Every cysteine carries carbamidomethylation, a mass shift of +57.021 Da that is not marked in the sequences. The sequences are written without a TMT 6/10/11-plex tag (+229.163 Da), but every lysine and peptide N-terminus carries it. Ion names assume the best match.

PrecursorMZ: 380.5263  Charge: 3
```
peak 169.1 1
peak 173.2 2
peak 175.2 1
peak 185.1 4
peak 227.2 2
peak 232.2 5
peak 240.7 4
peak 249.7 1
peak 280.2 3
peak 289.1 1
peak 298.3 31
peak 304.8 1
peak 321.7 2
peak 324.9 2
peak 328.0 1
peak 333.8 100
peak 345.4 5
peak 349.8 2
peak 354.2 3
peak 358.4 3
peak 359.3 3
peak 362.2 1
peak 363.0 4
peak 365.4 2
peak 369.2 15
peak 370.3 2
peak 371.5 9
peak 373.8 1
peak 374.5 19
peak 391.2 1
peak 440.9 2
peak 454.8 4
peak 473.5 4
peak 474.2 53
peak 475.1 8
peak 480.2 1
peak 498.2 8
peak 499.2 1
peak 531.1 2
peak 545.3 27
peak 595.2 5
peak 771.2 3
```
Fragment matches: 232.2 (y2), 369.2 (y3), 185.1 (y3^2), 498.2 (y4), 595.2 (y5), 298.3 (y5^2), 333.8 (y6^2), 474.2 (b2), 545.3 (b3), 321.7 (b4^2), 771.2 (b5), 454.8 (b6^2), 240.7 (y4-18^2), 374.5 (p-18^3), 370.3 (y3+i), 475.1 (b2+i), 499.2 (y4+i)
First choice: EDAPEHGR
Probability correct: 99%
Close rivals: none found
Elemental formula: C44[13C]4H75N14[15N]O17; Theoretical neutral mass: 1138.5570 Da; Mass error: +0.1 ppm; Intensity explained: 83%; Cleavages seen: 5 of 7; Precursor neutral mass: 1138.557 Da; Order not shown by the fragments: E1-D2, G7-R8

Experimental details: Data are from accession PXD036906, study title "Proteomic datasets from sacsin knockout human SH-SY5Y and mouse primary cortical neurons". The sample was prepared from Mus musculus. The protease here was trypsin. Fragment ions were generated by CID. Fragment m/z values are accurate only to about 0.5.